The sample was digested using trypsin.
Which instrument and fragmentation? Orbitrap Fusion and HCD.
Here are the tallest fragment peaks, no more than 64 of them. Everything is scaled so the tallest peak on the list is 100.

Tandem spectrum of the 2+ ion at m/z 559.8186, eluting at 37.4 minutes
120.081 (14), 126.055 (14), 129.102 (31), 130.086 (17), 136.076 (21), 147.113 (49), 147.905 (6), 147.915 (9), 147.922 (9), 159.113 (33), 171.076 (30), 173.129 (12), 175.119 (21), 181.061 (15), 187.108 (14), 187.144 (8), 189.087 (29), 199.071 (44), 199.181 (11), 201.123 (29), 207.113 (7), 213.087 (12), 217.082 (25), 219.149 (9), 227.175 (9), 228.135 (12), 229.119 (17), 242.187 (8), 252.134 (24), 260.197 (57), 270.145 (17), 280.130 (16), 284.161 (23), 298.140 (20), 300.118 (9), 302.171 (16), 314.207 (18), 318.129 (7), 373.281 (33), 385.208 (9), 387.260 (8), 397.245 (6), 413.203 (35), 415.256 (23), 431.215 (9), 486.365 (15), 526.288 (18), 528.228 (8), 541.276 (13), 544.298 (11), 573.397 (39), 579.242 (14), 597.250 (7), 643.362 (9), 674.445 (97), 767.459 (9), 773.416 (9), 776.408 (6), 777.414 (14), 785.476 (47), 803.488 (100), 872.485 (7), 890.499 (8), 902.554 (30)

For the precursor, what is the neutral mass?
By the relation M = (m/z − 1.00728) × 2, M is 1117.623 Da.

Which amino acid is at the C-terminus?
K, lysine.

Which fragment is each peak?
147.113 -> y1, 260.197 -> y2, 373.281 -> y3, 486.365 -> y4, 573.397 -> y5, 674.445 -> y6, 803.488 -> y7, 902.554 -> y8, 217.082 -> b2, 129.102 -> y1-H2O, 130.086 -> y1-NH3, 242.187 -> y2-H2O, 785.476 -> y7-H2O, 199.071 -> b2-H2O, 298.140 -> b3-H2O, 528.228 -> b5-H2O, 189.087 -> a2, 159.113 -> int(SV-CO), 173.129 -> int(SL-CO), 187.108 -> int(SV), 199.181 -> int(LL-CO), 201.123 -> int(SL), 227.175 -> int(LL), 229.119 -> int(VE), 284.161 -> int(TSL-H2O), 300.118 -> int(ETS-H2O), 302.171 -> int(TSL), 314.207 -> int(SLL), 318.129 -> int(ETS), 415.256 -> int(TSLL), 431.215 -> int(ETSL)

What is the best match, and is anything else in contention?
ESVETSLLLK
Estimated confidence: 0.99

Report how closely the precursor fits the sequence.
With a calculated m/z of 559.8188, the error comes to -0.4 ppm.